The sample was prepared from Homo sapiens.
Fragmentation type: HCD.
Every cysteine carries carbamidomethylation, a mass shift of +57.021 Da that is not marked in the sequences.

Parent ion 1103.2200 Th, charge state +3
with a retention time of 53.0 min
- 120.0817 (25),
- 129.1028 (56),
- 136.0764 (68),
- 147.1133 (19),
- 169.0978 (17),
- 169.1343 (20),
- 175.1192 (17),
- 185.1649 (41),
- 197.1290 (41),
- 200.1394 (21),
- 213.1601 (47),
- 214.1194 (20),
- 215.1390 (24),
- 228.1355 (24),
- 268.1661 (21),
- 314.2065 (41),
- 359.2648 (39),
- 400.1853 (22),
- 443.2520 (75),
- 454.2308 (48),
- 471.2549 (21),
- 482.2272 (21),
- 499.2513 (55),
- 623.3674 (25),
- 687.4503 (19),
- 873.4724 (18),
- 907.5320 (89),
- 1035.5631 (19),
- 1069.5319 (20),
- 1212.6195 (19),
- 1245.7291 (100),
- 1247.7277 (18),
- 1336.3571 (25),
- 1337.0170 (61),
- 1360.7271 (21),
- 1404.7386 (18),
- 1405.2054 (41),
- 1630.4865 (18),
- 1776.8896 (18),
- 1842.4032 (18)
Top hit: (carb)-ESVTGPWKGDVNLPCTYDPLQGYTQVLVK (confidence 90%)
PTMs: carbamylation on the N-terminus; Molecular formula: C148H227N37O47S; Precursor error: +4.6 ppm; Share of listed intensity explained: 38%; Cleavages seen: 7 of 28; Source protein: V-set and immunoglobulin domain-containing protein 4 (VSIG4, Q9Y279); Taxon: Homo sapiens; Neutral mass: 3306.638 Da; Order not shown by the fragments: E1-Y17, P19-L20, G22-Y23, T24-V26, L27-V28
Peak annotations: {"y11": 1245.7291, "y8": 907.5320, "imm Y": 136.0764, "y1-18": 129.1028, "int DPLQ": 454.2308, "y3": 359.2648, "y11^2": 623.3674, "y12": 1360.7271, "y9": 1035.5631, "y6": 687.4503, "y1": 147.1133}